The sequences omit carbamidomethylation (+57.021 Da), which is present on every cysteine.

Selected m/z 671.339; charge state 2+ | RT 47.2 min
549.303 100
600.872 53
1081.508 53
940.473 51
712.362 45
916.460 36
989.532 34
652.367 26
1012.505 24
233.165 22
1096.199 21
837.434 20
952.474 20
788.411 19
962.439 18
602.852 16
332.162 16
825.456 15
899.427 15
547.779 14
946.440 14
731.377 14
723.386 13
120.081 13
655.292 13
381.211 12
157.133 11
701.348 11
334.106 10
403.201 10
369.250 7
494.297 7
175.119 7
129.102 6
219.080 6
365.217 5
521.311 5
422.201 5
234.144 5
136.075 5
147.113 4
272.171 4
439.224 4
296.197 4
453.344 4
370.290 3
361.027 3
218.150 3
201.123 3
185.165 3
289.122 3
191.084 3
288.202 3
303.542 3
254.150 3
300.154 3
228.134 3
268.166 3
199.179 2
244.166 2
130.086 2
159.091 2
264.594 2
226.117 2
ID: LFEDNAGTLFSK
Confidence: 99%
Molecular formula: C61H92N14O20; Monoisotopic mass: 1340.6612 Da; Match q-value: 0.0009; Protein match: Uncharacterized protein (CHLRE_16g657550v5, A0A2K3CTA4); Observed mass: 1340.663 Da; Order not fixed by the main ion series: L1-F2, N5-A6, G7-T8
What each peak is:
120.081  imm(F)
129.102  y1-H2O
130.086  y1-NH3
147.113  y1
233.165  a2
234.144  y2
381.211  y3
494.297  y4
652.367  y6
837.434  y8
952.474  y9
1081.508  y10
Probable co-eluting peptide: AIM[Oxidation]ADLYPSFAK (2+, m/z 671.84): y2 218.150, b3 332.162, y3 365.217, b4 403.201, y5 549.303, y6 712.362, y8 940.473

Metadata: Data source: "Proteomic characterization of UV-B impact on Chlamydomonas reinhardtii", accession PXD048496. The origin of the sample is Chlamydomonas reinhardtii. Sample details: material: cells, membrane-enriched pellet; treatment: UV-B; time: 16 h; medium: High Salt Medium. Proteolytic enzyme: trypsin. The measurements were made on Q Exactive HF.